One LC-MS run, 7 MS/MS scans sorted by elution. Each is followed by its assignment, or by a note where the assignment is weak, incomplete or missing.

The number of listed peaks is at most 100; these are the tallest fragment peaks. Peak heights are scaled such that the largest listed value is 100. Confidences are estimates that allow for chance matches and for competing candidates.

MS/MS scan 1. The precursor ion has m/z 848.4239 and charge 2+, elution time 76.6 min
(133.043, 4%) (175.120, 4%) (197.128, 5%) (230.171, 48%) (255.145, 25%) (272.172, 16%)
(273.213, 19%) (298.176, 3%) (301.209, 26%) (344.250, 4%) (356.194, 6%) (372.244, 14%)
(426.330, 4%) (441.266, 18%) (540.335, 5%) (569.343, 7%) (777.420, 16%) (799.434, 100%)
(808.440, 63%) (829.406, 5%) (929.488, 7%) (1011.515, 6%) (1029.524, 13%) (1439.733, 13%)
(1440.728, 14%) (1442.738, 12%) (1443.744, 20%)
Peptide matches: {"(+229.16)-AAS(+79.97)VEC(+57.02)ISPVTPR": "firm, 99%"}
Elemental formula: C66[13C]4H120N18[15N]O25PS | Error: +3.9 ppm | Bonds covered: 6 of 12 | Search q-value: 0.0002 | Residues the ladder does not order: S3-E5, C6-S8, P9-T11
Peak annotations:
| m/z | ion |
|---|---|
| 133.043 | immonium C(cam) |
| 175.120 | y1 |
| 197.128 | internal-PV |
| 230.171 | whole tag |
| 255.145 | y2-17 |
| 272.172 | y2 |
| 273.213 | a1 |
| 298.176 | internal-ISP |
| 301.209 | b1 |
| 344.250 | a2 |
| 356.194 | y3-17 |
| 372.244 | b2 |
| 441.266 | b3-98 |
| 540.335 | b4-98 |
| 569.343 | y5 |
| 799.434 | precursor-98^2+ |
| 829.406 | b6-98 |
| 929.488 | y8 |
| 1029.524 | b8-98 |

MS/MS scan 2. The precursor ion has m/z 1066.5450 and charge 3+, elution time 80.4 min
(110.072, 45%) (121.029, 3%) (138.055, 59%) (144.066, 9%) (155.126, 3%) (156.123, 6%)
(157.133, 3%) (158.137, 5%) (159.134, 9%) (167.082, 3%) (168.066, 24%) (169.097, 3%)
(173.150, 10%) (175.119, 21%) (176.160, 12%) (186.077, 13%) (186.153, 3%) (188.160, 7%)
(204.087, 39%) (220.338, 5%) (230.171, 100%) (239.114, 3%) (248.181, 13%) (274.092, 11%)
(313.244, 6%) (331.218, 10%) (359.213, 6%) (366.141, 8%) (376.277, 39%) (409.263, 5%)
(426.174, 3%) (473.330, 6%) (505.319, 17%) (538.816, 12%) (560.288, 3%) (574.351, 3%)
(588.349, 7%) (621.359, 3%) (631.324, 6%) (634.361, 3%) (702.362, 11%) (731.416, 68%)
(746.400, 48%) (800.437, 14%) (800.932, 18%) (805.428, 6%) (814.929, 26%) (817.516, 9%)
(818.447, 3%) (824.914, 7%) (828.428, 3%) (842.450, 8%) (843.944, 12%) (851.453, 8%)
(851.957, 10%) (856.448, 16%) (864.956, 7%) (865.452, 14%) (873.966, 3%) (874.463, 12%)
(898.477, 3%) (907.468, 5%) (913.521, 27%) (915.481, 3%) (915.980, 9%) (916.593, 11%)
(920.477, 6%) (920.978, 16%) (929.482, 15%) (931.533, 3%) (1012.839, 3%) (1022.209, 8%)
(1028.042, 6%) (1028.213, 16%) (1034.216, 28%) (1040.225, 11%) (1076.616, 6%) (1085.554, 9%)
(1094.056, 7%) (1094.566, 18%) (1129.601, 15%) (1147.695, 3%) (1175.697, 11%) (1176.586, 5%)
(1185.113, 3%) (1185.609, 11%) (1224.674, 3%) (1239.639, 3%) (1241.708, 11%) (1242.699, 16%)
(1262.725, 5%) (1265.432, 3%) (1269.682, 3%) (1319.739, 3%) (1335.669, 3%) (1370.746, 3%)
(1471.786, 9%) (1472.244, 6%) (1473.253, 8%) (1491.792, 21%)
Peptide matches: {"(+229.16)-TK(+229.16)EVC(+57.02)VSGGDHTQLTDLS(+79.97)PEEK(+229.16)": "good, 95%"}
Elemental formula: C124[13C]12H225N31[15N]3O49PS | Error: +6.3 ppm | Bonds covered: 16 of 21 | Residues the ladder does not order: K2-E3, G9-D10, L14-D16, L17-S18
Peak annotations:
| m/z | ion |
|---|---|
| 110.072 | immonium H |
| 230.171 | whole tag |
| 239.114 | internal-HT |
| 331.218 | b1 |
| 376.277 | y1 |
| 409.263 | b3^2+ |
| 505.319 | y2 |
| 538.816 | b5^2+ |
| 588.349 | b6^2+ |
| 634.361 | y3 |
| 731.416 | y4 |
| 746.400 | b10^2+ |
| 800.437 | y5-98 |
| 814.929 | b11^2+ |
| 817.516 | b3 |
| 856.448 | b12-18^2+ |
| 865.452 | b12^2+ |
| 913.521 | y6-98 |
| 916.593 | b4 |
| 920.477 | b13-18^2+ |
| 920.978 | b13-17^2+ |
| 929.482 | b13^2+ |
| 1028.042 | b15-17^2+ |
| 1076.616 | b5 |
| 1085.554 | b16-17^2+ |
| 1094.056 | b16^2+ |
| 1094.566 | b16^2+ isotope |
| 1129.601 | y8-98 |
| 1147.695 | a6 |
| 1175.697 | b6 |
| 1185.113 | b18-98^2+ |
| 1262.725 | b7 |
| 1319.739 | b8 |
| 1370.746 | y10-98 |
| 1471.786 | y11-98 |
| 1491.792 | b10 |

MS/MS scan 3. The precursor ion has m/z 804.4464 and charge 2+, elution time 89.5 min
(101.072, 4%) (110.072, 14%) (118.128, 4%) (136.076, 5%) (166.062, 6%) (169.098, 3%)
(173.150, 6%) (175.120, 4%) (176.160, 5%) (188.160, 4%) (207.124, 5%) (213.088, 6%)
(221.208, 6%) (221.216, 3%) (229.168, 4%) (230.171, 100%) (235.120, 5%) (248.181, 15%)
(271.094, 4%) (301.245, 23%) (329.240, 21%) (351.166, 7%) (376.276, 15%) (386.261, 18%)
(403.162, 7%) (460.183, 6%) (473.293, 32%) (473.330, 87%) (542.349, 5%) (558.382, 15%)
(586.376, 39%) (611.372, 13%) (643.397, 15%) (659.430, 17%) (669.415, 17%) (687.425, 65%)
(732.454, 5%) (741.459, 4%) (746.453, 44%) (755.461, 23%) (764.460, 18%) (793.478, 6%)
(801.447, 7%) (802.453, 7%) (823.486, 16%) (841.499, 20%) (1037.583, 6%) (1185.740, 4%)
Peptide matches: {"(+229.16)-VGSLTPPSS(+79.97)PK(+229.16)": "good, 95%"}
Elemental formula: C63[13C]8H121N14[15N]2O23P | Error: +2.8 ppm | Bonds covered: 7 of 10 | Residues the ladder does not order: P6-S9
Peak annotations:
| m/z | ion |
|---|---|
| 230.171 | whole tag |
| 301.245 | a1 |
| 329.240 | b1 |
| 376.276 | y1 |
| 386.261 | b2 |
| 473.293 | b3 |
| 473.330 | y2 |
| 542.349 | y3-98 |
| 558.382 | a4 |
| 586.376 | b4 |
| 659.430 | a5 |
| 669.415 | b5-18 |
| 687.425 | b5 |
| 755.461 | precursor-98^2+ |
| 823.486 | y6-98 |
| 1037.583 | b9-98 |

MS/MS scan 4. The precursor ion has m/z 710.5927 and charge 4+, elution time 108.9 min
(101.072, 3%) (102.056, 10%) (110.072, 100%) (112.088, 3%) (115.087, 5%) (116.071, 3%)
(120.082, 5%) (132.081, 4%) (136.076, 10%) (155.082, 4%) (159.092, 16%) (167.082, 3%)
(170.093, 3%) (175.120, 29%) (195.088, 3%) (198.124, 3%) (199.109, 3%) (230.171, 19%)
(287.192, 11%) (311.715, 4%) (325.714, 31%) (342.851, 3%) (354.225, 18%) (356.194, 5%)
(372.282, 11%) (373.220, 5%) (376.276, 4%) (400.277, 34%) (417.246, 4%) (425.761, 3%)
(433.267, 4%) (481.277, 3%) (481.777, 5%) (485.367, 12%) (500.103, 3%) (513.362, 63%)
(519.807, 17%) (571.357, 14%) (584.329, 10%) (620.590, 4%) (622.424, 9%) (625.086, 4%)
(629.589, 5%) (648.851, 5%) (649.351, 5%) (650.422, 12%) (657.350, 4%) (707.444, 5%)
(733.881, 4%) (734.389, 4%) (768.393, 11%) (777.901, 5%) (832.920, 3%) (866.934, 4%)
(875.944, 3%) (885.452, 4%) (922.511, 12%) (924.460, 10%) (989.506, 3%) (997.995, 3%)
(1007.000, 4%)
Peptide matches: {"(+229.16)-GLLHGWS(+79.97)QSST(+79.97)EEVPRDVVPTR": "tentative, 40%", "(+229.16)-GLLHGWS(+79.97)QSS(+79.97)TEEVPRDVVPTR": "speculative, 35%", "(+229.16)-GLLHGWS(+79.97)QS(+79.97)STEEVPRDVVPTR": "speculative, 10%", "(+229.16)-GLLHGWSQS(+79.97)ST(+79.97)EEVPRDVVPTR": "speculative, 5%"}
Peak annotations, taking the likeliest candidate:
| m/z | ion |
|---|---|
| 101.072 | immonium Q |
| 102.056 | immonium E |
| 110.072 | immonium H |
| 112.088 | immonium R-17 |
| 159.092 | immonium W |
| 175.120 | y1 |
| 195.088 | internal-HG |
| 199.109 | internal-PT |
| 230.171 | whole tag |
| 287.192 | b1 |
| 325.714 | b4^2+ |
| 354.225 | b5^2+ |
| 356.194 | y3-17 |
| 372.282 | a2 |
| 373.220 | y3 |
| 400.277 | b2 |
| 481.777 | b7-98^2+ |
| 485.367 | a3 |
| 513.362 | b3 |
| 519.807 | y9^2+ |
| 571.357 | y5 |
| 584.329 | y10^2+ |
| 622.424 | a4 |
| 648.851 | y11^2+ |
| 649.351 | y11^2+ isotope |
| 650.422 | b4 |
| 707.444 | b5 |
| 733.881 | y13-98^2+ |
| 734.389 | y13-98^2+ isotope |
| 922.511 | y8-17 |

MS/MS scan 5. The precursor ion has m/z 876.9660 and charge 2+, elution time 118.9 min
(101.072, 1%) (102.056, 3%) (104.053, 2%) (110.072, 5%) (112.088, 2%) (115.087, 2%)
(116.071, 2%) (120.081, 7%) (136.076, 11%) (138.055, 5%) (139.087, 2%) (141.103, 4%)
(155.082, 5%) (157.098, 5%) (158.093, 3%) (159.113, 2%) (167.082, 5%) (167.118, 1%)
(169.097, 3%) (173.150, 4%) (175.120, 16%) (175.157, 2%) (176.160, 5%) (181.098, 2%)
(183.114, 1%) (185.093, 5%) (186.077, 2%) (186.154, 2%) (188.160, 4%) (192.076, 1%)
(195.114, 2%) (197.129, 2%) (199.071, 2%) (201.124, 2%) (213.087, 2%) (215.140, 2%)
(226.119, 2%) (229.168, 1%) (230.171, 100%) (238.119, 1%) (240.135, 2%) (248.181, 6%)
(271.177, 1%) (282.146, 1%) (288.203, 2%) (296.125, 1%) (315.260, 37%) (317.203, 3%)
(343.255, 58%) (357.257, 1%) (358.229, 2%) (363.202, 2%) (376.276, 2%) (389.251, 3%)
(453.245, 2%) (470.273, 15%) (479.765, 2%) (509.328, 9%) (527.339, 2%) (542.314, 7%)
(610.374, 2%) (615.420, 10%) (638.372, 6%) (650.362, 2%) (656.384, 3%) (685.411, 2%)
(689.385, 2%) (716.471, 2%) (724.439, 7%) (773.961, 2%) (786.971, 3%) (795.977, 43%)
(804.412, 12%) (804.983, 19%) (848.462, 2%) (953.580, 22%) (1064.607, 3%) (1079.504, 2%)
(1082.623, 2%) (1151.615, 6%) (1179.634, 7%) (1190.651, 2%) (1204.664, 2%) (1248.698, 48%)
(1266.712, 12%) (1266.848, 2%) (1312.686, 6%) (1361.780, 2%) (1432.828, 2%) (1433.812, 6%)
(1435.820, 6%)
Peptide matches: {"(+229.16)-LPSEPGM(+15.99)T(+79.97)LLTIR": "good, 85%", "(+229.16)-LPS(+79.97)EPGM(+15.99)TLLTIR": "speculative, 10%"}
Elemental formula: C71[13C]4H131N17[15N]O25PS | Error: +4.5 ppm | Bonds covered: 7 of 12 | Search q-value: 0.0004 | Residues the ladder does not order: P2-S3, P5-T8
Peak annotations, taking the likeliest candidate:
| m/z | ion |
|---|---|
| 102.056 | immonium E |
| 104.053 | immonium M |
| 112.088 | immonium R-17 |
| 158.093 | y1-17 |
| 175.120 | y1 |
| 230.171 | whole tag |
| 271.177 | y2-17 |
| 288.203 | y2 |
| 315.260 | a1 |
| 343.255 | b1 |
| 389.251 | y3 |
| 509.328 | b3-18 |
| 527.339 | b3 |
| 615.420 | y5 |
| 638.372 | b4-18 |
| 656.384 | b4 |
| 1312.686 | y12-98 |

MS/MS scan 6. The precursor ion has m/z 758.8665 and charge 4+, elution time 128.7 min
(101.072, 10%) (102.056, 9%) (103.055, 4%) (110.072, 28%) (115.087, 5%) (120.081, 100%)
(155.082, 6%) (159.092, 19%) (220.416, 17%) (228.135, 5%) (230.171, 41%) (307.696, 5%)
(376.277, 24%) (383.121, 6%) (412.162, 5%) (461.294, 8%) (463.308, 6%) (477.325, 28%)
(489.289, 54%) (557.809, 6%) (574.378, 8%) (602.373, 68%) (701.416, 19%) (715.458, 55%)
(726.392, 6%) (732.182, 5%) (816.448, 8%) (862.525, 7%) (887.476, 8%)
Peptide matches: {"(+229.16)-TSALLFSS(+79.97)DEEDQWNIADSHTK(+229.16)": "tentative, 50%", "(+229.16)-TSALLFS(+79.97)SDEEDQWNIADSHTK(+229.16)": "tentative, 45%"}
Peak annotations, taking the likeliest candidate:
| m/z | ion |
|---|---|
| 101.072 | immonium Q |
| 102.056 | immonium E |
| 110.072 | immonium H |
| 120.081 | immonium F |
| 159.092 | immonium W |
| 228.135 | internal-NI |
| 230.171 | whole tag |
| 307.696 | y3^2+ |
| 376.277 | y1 |
| 461.294 | a3 |
| 477.325 | y2 |
| 489.289 | b3 |
| 557.809 | y8^2+ |
| 574.378 | a4 |
| 602.373 | b4 |
| 701.416 | y4 |
| 715.458 | b5 |
| 816.448 | y5 |
| 862.525 | b6 |
| 887.476 | y6 |

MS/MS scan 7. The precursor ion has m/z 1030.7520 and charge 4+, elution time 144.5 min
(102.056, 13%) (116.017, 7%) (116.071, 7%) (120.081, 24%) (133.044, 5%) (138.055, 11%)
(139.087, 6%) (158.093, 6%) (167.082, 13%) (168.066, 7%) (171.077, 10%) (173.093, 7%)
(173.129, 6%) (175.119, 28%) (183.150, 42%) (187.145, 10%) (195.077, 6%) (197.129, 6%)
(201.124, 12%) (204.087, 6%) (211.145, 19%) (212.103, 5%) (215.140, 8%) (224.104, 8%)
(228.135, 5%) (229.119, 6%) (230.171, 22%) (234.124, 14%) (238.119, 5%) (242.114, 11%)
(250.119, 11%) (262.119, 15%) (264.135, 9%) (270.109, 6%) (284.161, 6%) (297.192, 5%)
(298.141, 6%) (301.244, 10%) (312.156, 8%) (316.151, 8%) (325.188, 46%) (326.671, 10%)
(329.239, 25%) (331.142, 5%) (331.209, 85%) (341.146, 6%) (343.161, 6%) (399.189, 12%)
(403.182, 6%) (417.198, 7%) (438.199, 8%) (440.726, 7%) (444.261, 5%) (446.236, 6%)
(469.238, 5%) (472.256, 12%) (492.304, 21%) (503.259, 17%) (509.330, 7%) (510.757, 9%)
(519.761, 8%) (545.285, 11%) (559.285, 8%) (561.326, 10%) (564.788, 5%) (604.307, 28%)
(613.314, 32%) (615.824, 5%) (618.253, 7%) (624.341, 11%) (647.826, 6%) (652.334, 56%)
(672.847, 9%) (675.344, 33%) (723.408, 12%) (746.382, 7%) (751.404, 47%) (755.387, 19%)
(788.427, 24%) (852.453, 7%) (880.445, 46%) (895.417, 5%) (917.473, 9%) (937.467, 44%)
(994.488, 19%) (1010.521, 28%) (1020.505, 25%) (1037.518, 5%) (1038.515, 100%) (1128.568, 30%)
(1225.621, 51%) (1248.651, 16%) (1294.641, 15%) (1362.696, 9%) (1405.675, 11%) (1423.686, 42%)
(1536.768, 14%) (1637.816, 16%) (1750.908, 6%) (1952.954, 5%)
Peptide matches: {"(+229.16)-VYC(+57.02)VEGTPINFSTATSLSDLTIES(+79.97)PPNELATGDGVR": "firm, 99%"}
Elemental formula: C172[13C]4H281N43[15N]O65PS | Error: +4.6 ppm | Bonds covered: 19 of 35 | Residues the ladder does not order: P8-I9, F11-S24, P26-N27, G34-V35
Peak annotations:
| m/z | ion |
|---|---|
| 102.056 | immonium E |
| 120.081 | immonium F |
| 133.044 | immonium C(cam) |
| 158.093 | y1-17 |
| 173.093 | internal-TA |
| 173.129 | internal-SL-28 |
| 175.119 | y1 |
| 183.150 | internal-PI-28 |
| 187.145 | internal-LT-28 |
| 197.129 | internal-LT-18 |
| 201.124 | internal-SL |
| 211.145 | internal-PI |
| 212.103 | internal-PN |
| 215.140 | internal-LT |
| 228.135 | internal-IN |
| 229.119 | internal-VE |
| 230.171 | whole tag |
| 234.124 | internal-NF-28 |
| 262.119 | internal-NF |
| 298.141 | internal-LSD-18 |
| 301.244 | a1 |
| 316.151 | internal-LSD |
| 325.188 | internal-PIN |
| 329.239 | b1 |
| 331.209 | y3 |
| 341.146 | internal-PNE |
| 403.182 | internal-SLSD |
| 417.198 | internal-SDLT |
| 438.199 | internal-PPNE |
| 446.236 | y4 |
| 472.256 | internal-PINF |
| 492.304 | b2 |
| 503.259 | y5 |
| 559.285 | internal-PINFS |
| 564.788 | y11^2+ |
| 604.307 | y6 |
| 613.314 | y12^2+ |
| 624.341 | a3 |
| 647.826 | y13-98^2+ |
| 652.334 | b3 |
| 675.344 | y7 |
| 723.408 | a4 |
| 751.404 | b4 |
| 788.427 | y8 |
| 852.453 | a5 |
| 880.445 | b5 |
| 917.473 | y9 |
| 937.467 | b6 |
| 1010.521 | a7 |
| 1020.505 | b7-18 |
| 1038.515 | b7 |
| 1128.568 | y11 |
| 1225.621 | y12 |
| 1248.651 | b9 |
| 1294.641 | y13-98 |
| 1362.696 | b10 |
| 1423.686 | y14-98 |
| 1536.768 | y15-98 |
| 1637.816 | y16-98 |
| 1750.908 | y17-98 |
| 1952.954 | y19-98 |

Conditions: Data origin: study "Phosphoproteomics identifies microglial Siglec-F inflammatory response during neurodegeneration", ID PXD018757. The sample was obtained from Mus musculus. Recorded for this sample: method: TMT labelled, phosphopeptide enrichment, LC-MS/MS. Peptides were produced with trypsin as the protease. MS2 fragmentation method: HCD.